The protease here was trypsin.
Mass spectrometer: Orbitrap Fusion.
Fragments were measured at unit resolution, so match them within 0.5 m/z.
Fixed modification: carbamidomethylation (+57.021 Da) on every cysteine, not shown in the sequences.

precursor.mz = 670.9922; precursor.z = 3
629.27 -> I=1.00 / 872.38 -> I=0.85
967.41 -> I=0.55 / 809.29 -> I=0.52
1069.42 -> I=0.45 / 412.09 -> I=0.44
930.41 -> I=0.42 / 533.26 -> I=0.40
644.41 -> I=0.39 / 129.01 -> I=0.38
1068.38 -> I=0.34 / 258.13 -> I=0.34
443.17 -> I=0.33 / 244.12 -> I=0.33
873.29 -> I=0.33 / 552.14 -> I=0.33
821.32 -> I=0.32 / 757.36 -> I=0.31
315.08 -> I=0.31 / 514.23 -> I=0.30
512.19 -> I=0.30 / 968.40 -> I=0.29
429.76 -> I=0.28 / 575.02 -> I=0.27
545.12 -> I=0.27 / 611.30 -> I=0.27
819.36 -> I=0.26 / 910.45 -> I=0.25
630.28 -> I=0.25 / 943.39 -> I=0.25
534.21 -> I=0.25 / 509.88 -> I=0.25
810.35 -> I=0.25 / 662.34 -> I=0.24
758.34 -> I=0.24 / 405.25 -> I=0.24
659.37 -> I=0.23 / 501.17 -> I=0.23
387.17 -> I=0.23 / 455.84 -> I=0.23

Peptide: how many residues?
Its length is 18 residues.

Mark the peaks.
629.27 b6; 872.38 b8; 967.41 y8; 809.29 y6; 533.26 y4; 129.01 y1-H2O; 1068.38 y9; 443.17 b4; 873.29 b8 13C; 757.36 b7; 315.08 b6++; 512.19 b5-H2O; 968.40 y8 13C; 611.30 b6-H2O; 910.45 y7; 630.28 b6 13C; 943.39 b9; 810.35 y6 13C; 662.34 y5; 405.25 y3 or y6++; 387.17 y3-H2O; 455.84 y7++ or y12-H2O+++

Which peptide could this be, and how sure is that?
{"KAQDSVQDATGTFEKEEK": "confident, 99%"}

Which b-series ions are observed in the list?
b4, b6, b7, b8 and b9.